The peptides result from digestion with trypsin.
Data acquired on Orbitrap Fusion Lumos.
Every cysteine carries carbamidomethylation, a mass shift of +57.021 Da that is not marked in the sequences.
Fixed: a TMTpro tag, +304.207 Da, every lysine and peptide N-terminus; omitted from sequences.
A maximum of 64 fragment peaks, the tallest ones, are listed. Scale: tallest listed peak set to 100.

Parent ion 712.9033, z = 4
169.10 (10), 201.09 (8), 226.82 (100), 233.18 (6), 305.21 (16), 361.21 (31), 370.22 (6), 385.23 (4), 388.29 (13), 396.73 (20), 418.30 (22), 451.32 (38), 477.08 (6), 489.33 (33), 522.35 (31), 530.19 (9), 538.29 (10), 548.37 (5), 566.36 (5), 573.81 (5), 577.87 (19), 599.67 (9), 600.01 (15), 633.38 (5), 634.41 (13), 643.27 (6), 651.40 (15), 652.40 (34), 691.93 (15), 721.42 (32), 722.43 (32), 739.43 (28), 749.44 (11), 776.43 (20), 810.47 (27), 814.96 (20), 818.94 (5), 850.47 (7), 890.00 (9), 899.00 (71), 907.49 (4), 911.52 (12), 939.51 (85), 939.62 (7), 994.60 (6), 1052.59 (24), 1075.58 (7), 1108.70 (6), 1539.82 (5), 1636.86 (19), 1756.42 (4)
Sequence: LAYSAELPAMDDLKAEAK, near certain, 99%
Modified residues: only the fixed ones | Chemical formula: C109[13C]21H213N23[15N]6O38S | Calculated mass: 2847.5874 Da | Precursor mass error: -1.1 ppm | Share of listed intensity explained: 68% | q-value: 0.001 | Observed mass: 2847.584 Da | Termini: one end was not made by the enzyme | Residues the ladder does not order: none
Fragment matches:
- 169.10: internal PA
- 201.09: internal AE
- 305.21: intact tag
- 418.30: b1
- 451.32: y1
- 489.33: b2
- 522.35: y2
- 530.19: internal PAMDD
- 577.87: y5(2+)
- 599.67: y11(3+)
- 600.01: y11(3+)+i
- 633.38: y3-H2O
- 634.41: y6(2+)
- 643.27: internal PAMDDL
- 651.40: y3
- 652.40: b3
- 691.93: y7(2+)
- 721.42: b4-H2O
- 722.43: y4
- 739.43: b4
- 749.44: y8(2+)
- 810.47: b5
- 814.96: y9(2+)
- 850.47: y10(2+)
- 890.00: y11-H2O(2+)
- 899.00: y11(2+)
- 939.51: b6
- 1052.59: b7